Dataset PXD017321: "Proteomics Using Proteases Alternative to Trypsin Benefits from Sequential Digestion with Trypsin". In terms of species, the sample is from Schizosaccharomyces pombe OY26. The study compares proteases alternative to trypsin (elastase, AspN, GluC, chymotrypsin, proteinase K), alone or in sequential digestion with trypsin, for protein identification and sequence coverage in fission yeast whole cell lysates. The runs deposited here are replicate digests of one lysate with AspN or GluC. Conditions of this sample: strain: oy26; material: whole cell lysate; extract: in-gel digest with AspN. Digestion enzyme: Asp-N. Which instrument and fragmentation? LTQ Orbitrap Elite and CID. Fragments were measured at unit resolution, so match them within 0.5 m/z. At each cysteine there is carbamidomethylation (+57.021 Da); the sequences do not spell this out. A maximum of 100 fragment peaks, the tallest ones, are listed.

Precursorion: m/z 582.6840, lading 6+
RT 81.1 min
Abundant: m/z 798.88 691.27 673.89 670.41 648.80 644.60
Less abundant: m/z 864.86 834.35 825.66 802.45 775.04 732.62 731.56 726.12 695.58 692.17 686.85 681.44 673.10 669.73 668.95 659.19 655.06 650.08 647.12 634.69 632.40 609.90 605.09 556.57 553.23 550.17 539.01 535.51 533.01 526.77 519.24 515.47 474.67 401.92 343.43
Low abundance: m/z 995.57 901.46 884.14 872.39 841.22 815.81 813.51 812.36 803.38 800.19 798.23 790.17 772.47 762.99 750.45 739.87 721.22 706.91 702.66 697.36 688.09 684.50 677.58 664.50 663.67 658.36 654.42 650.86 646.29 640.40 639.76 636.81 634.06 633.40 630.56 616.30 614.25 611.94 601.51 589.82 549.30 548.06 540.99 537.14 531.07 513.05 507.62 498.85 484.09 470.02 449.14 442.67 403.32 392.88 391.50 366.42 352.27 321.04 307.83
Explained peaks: 798.88 y17++; 533.01 y17+++; 731.56 b6 or b22+++; 802.45 b7; 632.40 b5; 834.35 y18++; 803.38 b7 iso1; 633.40 b5 iso1; 901.46 b8
Candidate: DMRQTVAVGVIKAVEKVAPGAAKVTKAAVKAGAKK
Confidence: confident
Alternatives: none close
Modified residues: none; Molecular formula: C154H276N46O43S; Monoisotopic mass: 3490.0545 Da; Error: +1.7 ppm; Cleavages seen: 5 of 34; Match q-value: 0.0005; Order not shown by the fragments: D1-T5, V6-A7, G9-V17, P19-K35